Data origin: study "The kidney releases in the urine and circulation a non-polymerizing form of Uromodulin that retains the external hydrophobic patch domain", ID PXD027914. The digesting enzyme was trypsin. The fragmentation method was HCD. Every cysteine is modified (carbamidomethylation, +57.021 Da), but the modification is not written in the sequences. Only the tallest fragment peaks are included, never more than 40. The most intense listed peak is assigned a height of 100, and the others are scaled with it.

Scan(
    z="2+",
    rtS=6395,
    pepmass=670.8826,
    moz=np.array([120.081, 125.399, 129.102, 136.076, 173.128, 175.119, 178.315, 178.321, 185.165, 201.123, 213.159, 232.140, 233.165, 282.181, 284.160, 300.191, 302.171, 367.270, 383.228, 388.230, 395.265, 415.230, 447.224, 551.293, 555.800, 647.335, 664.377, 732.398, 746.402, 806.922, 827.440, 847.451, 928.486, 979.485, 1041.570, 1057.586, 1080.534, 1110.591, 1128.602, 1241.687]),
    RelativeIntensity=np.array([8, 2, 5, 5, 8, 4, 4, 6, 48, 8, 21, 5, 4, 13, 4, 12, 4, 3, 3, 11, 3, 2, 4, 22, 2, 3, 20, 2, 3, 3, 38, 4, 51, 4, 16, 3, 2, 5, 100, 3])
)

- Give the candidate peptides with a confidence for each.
  1. VISLTYIYGVGR, near certain

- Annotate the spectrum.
  - y1, 175.119
- y2, 232.140
- y4, 388.230
- y5, 551.293
- y6, 664.377
- y7, 827.440
- y8, 928.486
- y9, 1041.570
- y10, 1128.602
- y11, 1241.687
- b2, 213.159
- b3, 300.191
- y10-H2O, 1110.591
- y10-H2O 2+, 555.800
- b3-H2O, 282.181
- b4-H2O, 395.265
- a2, 185.165
- int. IS-CO, 173.128
- int. IS, 201.123
- int. SLT-H2O, 284.160
- int. SLT, 302.171
- imm Y, 136.076